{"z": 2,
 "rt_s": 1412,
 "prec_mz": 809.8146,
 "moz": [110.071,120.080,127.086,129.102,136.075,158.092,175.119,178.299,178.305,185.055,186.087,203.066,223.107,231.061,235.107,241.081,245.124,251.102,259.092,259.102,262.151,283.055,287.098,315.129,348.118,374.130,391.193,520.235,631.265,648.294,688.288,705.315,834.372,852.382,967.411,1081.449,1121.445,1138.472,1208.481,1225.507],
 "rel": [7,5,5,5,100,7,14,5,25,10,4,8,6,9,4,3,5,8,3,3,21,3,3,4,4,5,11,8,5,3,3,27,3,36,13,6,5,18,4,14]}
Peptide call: DDYSGNDFGQEESR
Confidence in the match: very strong, 99%
Also possible: none
Modified residues: none; Molecular formula: C65H91N19O30; Calculated mass: 1617.6179 Da; Mass error: -2.0 ppm; Cleavages seen: 12 of 13; Protein match: Pro-resilin (O3P69_014752, A0AAW0TXU7); Taxon: Scylla paramamosain
What each peak is:
175.119 → y1
262.151 → y2
391.193 → y3
520.235 → y4
648.294 → y5
705.315 → y6
852.382 → y7
967.411 → y8
1081.449 → y9
1138.472 → y10
1225.507 → y11
231.061 → b2
158.092 → y1-17
245.124 → y2-17
631.265 → y5-17
688.288 → y6-17
834.372 → y7-18
1121.445 → y10-17
1208.481 → y11-17
203.066 → a2
186.087 → int(GQ)
223.107 → int(YS-28)
241.081 → int(EE-18)
251.102 → int(YS)
259.092 → int(EE)
259.102 → int(SGN)
287.098 → int(GND)
315.129 → int(GQE)
374.130 → int(SGND)
120.080 → Imm-F
136.075 → Imm-Y

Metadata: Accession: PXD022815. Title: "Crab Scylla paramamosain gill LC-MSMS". Source organism: Scylla paramamosain. Proteins were proteolysed with trypsin. Acquired on Orbitrap Fusion Lumos with HCD.